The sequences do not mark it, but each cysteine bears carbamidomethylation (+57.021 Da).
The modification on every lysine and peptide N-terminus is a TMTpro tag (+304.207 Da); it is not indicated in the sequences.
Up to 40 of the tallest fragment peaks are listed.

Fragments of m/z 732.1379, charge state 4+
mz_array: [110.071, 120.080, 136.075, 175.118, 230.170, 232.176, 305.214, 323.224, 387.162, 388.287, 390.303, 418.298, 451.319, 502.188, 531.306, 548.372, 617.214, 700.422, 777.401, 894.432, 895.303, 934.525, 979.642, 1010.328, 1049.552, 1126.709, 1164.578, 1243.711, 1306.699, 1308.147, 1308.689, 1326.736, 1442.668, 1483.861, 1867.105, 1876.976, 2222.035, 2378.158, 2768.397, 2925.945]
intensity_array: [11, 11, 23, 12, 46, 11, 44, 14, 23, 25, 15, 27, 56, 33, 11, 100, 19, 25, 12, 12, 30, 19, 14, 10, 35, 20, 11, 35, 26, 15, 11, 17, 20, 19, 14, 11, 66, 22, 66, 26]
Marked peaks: 451.32 y1 | 548.37 y2 | 934.53 y5 | 1049.55 y6 | 1164.58 y7 | 1442.67 y9 | 418.30 b1 | 979.64 b3 | 1126.71 b4 | 1483.86 b7 | 1876.98 b10 | 2378.16 b14 | 390.30 a1 | 387.16 int DDR | 502.19 int DDDR | 120.08 immonium F | 136.08 immonium Y | 305.21 cleaved tag
Sequence: LKEFLEDYDDDRDDPK, probability 0.99
PTMs: only the fixed ones
Calculated mass: 2924.5225 Da
Mass error: -0.0 ppm
Explained intensity: 49%
Organism: Mus musculus
Precursor neutral mass: 2924.522 Da

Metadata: Species sampled: Mus musculus. Protease: trypsin. Spectra were acquired on Orbitrap Fusion Lumos.